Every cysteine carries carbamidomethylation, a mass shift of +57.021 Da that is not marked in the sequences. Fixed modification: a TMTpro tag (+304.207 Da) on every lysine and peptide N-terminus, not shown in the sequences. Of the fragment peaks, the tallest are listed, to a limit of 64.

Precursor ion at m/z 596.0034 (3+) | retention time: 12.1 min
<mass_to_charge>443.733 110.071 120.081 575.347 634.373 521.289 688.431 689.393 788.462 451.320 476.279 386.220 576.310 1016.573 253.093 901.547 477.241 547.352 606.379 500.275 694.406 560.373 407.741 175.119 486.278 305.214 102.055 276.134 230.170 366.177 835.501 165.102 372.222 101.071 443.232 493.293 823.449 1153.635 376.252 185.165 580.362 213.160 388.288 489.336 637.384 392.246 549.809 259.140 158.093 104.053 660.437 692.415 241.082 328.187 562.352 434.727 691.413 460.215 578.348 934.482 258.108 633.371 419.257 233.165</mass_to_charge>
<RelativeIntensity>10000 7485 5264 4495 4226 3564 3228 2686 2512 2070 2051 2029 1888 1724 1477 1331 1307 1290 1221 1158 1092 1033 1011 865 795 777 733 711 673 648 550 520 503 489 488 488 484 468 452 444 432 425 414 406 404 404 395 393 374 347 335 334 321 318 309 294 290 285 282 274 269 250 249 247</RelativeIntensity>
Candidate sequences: {"NGVIFQEGGEK": 0.99}
Chemical formula: C67[13C]14H130N16[15N]4O24
Calculated mass: 1784.9918 Da
Precursor error: -1.9 ppm
Matched intensity: 30%
Bond coverage: 10 of 10
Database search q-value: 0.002
Residues the ladder does not order: none
Ion assignments: immonium Q 101.071, immonium E 102.055, immonium F 120.081, intact tag 305.214, b1 419.257, y1 451.320, b2 476.279, a3 547.352, y2-18 562.352, b3 575.347, y2 580.362, y3 637.384, a4 660.437, b4 688.431, y4 694.406, y5 823.449, b5 835.501, y6-17 934.482

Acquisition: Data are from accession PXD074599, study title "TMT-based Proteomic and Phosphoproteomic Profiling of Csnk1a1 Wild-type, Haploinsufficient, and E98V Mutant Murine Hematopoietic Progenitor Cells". Sample: Mus musculus. Experimental condition: material: hematopoietic progenitor cells; extract: total proteome; mixed genotypes: Csnk1a1 wild type, heterozygous floxed, haploinsufficient, E98V mutant; fraction: 28. Cleavage enzyme: trypsin. The fragmentation method was HCD, and the measurements were made on Orbitrap Exploris 480.